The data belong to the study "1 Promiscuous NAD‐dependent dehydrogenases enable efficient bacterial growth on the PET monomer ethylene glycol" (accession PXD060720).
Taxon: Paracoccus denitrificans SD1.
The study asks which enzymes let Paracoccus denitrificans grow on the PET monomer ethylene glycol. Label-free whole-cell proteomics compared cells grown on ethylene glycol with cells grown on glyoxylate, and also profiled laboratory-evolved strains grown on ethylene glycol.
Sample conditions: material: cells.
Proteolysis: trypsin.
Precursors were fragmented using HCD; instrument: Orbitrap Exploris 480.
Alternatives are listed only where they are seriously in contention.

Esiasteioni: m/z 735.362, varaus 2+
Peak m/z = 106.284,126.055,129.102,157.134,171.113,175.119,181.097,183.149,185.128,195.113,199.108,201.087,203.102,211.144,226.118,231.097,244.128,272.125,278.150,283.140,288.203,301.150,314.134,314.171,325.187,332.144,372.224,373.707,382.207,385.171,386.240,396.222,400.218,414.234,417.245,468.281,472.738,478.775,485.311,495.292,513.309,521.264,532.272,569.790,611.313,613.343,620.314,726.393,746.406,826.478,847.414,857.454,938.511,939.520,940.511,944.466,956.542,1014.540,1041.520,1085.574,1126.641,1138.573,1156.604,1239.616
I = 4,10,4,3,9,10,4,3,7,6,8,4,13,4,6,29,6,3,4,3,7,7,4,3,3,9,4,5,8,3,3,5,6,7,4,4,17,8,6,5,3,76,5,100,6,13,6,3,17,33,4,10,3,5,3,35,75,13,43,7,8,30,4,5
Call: TETPPPLSDDELR, 0.99
PTMs: none
Elemental formula: C62H100N16O25
Theoretical neutral mass: 1468.7046 Da
Matched intensity: 58%
Bonds covered: 9 of 12
Protein: TRAP transporter, 4TM/12TM fusion protein (Pden_0663, A1AZT1)
Position in protein: 2-14
Organism: Paracoccus denitrificans
Matched peaks: int TP-CO (171.113); y1 (175.119); int TP-H2O (181.097); int PL-CO (183.149); int PP (195.113); int TP (199.108); a2 (203.102); int PL (211.144); b2 (231.097); y2 (288.203); b3-H2O (314.134); b3 (332.144); y3-NH3 (400.218); y3 (417.245); y8 2+ (472.738); y9 2+ (521.264); y4 (532.272); y10 2+ (569.790); y11-H2O 2+ (611.313); y11 2+ (620.314); y7 (847.414); y8 (944.466); y9 (1041.520); y10 (1138.573); y11 (1239.616)
Apparently also in the isolation window: LAEAAGMPVTSAPVR [z=2] - b2 (185.128); b3 (314.171); y8 (826.478); y10 (1014.540); y11 (1085.574)